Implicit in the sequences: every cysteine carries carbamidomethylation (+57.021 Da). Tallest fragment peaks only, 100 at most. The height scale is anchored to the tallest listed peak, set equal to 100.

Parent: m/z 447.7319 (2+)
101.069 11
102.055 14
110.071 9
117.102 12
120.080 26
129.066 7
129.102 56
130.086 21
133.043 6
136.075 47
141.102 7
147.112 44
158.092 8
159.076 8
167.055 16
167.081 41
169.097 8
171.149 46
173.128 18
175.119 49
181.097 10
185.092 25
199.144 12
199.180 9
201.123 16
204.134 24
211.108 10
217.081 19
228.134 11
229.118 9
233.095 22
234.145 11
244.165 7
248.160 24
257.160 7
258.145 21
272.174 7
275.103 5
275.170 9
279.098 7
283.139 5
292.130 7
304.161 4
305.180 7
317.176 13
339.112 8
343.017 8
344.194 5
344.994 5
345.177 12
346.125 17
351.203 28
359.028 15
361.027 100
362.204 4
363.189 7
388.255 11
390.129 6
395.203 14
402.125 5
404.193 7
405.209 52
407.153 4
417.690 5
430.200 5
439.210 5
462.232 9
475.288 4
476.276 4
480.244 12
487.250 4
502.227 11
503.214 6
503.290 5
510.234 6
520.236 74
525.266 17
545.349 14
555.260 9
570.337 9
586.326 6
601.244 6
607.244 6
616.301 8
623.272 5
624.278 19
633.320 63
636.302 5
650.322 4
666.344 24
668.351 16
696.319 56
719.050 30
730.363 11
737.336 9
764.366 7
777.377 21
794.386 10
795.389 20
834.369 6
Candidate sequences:
* VVSEEFGK | near certain, 99%
Molecular formula: C40H63N9O14 | Monoisotopic mass: 893.4494 Da | Mass error: -0.2 ppm | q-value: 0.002 | Measured neutral mass: 893.449 Da
Fragment matches: {"imm. E": 102.055, "imm. F": 120.080, "y1-H2O": 129.102, "y1-NH3": 130.086, "y1": 147.112, "a2": 171.149, "b2": 199.144, "y2": 204.134, "y3": 351.203, "y4-H2O": 462.232, "y4": 480.244, "y6": 696.319, "y7-H2O": 777.377, "y7": 795.389}

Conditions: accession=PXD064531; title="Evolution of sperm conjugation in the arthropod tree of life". The protease used was trypsin. MS instrument: Orbitrap Fusion Lumos.